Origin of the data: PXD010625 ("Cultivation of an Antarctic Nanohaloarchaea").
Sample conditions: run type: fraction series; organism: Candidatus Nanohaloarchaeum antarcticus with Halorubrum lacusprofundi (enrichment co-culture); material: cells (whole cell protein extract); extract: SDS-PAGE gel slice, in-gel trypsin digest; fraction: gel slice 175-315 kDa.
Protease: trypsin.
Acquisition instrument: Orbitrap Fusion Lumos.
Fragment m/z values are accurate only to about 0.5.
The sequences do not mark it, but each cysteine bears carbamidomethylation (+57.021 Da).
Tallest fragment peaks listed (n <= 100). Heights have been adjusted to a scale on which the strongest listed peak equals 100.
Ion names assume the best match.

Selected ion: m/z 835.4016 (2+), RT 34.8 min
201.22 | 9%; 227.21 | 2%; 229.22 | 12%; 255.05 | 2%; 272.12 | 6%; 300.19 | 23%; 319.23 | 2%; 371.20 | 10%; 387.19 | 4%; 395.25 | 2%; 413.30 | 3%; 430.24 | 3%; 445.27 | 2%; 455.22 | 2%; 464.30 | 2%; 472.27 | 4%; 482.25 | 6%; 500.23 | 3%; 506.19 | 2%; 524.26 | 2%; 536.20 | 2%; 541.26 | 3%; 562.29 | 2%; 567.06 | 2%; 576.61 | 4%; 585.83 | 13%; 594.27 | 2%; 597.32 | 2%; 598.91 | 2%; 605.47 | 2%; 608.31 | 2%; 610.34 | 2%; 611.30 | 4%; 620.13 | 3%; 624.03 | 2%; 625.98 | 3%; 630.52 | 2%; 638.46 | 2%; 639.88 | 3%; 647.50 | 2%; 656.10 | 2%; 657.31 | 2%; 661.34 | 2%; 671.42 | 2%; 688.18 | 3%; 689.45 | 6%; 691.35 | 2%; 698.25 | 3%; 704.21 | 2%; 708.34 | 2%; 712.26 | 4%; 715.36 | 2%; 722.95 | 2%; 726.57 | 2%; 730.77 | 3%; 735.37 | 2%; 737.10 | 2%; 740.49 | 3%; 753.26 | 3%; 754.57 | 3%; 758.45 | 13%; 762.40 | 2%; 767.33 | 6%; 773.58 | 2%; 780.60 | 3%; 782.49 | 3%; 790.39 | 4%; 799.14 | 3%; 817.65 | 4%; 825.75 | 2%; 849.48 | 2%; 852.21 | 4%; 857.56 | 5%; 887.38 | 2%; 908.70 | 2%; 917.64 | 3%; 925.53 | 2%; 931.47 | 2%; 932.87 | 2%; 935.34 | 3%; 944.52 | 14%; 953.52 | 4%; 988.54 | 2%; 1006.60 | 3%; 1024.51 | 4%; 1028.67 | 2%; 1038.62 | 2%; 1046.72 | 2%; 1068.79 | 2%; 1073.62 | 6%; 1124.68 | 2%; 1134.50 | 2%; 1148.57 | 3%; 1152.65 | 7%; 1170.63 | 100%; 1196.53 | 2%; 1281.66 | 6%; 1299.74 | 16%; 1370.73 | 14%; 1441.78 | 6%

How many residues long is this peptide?
Length: 15 residues.

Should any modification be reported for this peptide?
The answer is no.

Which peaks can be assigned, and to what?
319.23 -> y3 +TAK, 611.30 -> y5 +EY, 758.45 -> y6 +F, 857.56 -> y7 +V, 944.52 -> y8 +S, 1073.62 -> y9 +E, 1170.63 -> y10 +P, 585.83 -> y10²⁺, 1299.74 -> y11 +E, 1370.73 -> y12 +A, 1441.78 -> y13 +A, 229.22 -> b2 +DI, 300.19 -> b3 +A, 371.20 -> b4 +A, 500.23 -> b5 +E, 594.27 -> y5-NH3, 740.49 -> y6-H2O, 1152.65 -> y10-H2O, 1281.66 -> y11-H2O, 708.34 -> b7-H2O, 472.27 -> a5, 201.22 -> a2 or y2-NH3

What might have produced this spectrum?
#1 DIAAEPESVFEYTAK [near certain]

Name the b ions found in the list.
b2, b3, b4 and b5.

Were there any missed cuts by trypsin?
Zero missed sites.

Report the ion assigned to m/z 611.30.
The peak at m/z 611.30 is y5: the last 5 residues (EYTAK), charge 1+.

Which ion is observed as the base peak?
mz=1170.63; ion=y10; description=the last 10 residues (PESVFEYTAK), charge 1+